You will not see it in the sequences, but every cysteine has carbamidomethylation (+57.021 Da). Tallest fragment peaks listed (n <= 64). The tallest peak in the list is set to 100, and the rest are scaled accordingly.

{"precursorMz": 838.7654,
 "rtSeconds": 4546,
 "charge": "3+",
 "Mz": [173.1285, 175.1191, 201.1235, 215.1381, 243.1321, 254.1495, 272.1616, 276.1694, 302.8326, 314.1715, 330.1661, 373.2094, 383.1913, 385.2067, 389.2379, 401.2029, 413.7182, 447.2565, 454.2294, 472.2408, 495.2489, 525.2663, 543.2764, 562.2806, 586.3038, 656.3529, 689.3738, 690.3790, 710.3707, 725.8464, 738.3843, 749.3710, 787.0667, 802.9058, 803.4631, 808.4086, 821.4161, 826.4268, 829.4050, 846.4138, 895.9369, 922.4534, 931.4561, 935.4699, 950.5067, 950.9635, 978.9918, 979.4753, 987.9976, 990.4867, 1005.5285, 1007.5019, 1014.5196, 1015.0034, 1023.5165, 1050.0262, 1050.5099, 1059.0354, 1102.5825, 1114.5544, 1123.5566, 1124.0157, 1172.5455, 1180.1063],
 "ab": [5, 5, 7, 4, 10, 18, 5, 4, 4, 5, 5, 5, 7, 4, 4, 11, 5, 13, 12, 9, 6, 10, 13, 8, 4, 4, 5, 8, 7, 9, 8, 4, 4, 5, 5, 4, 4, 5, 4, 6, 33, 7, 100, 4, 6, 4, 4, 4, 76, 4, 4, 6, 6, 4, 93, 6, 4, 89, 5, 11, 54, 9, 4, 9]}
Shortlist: unidentified

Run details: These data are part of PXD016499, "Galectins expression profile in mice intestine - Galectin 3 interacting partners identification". Organism(s): Mus musculus. Sample conditions: strain: C57BL/6; material: jejunum enterocytes. Digestion: trypsin. Fragmentation method: HCD.